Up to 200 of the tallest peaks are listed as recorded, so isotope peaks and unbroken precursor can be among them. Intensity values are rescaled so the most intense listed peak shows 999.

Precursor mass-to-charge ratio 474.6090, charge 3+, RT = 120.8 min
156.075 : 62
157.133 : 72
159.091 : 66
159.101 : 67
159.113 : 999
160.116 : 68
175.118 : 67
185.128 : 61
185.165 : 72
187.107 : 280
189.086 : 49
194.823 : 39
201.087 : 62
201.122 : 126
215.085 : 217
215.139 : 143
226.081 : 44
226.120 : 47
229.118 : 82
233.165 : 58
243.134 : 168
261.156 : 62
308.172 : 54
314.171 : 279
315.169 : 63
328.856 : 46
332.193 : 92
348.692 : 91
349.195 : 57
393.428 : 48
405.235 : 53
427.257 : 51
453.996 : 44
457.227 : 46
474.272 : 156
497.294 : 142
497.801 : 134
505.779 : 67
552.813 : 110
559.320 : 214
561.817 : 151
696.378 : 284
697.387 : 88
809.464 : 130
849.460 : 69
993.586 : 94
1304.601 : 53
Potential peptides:
* SVIEALIHGGIANK - 99%
Formula: C63H108N18O19
Monoisotopic mass: 1420.8038 Da
Mass error: +1.0 ppm
Share of listed intensity explained: 70%
Bonds covered: 8 of 13
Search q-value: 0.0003
From protein: CTP synthase (pyrG, O67353)
Position in protein: 306-319
Observed mass: 1420.805 Da
Residues the ladder does not order: S1-V2, A5-L6, G9-I11, N13-K14
Matched peaks: 157.13 is int(AL-CO); 159.11 is a2; 160.12 is a2 13C; 185.13 is int(AL); 187.11 is b2; 201.09 is int(EA); 215.14 is int(IE-CO); 243.13 is int(IE); 261.16 is y2; 308.17 is int(IHG); 314.17 is int(IEA); 315.17 is y3-NH3; 332.19 is y3; 348.69 is y7^2; 349.20 is y7^2 13C; 405.24 is y8^2; 427.26 is int(IEAL); 497.29 is y10^2; 552.81 is y11-H2O^2; 559.32 is y6; 561.82 is y11^2; 696.38 is y7; 697.39 is y7 13C; 809.46 is y8; 993.59 is y10

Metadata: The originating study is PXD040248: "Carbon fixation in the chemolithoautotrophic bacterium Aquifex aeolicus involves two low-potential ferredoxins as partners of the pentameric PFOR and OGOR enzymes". Sample origin: Aquifex aeolicus. Recorded for this sample: strain: VF5; material: cells; medium: SME mineral medium with thiosulfate under H2/CO2; time: late exponential phase; extract: total protein extract (5% SDS), S-Trap digestion. Protein cleavage by trypsin. These are HCD spectra acquired on Q Exactive.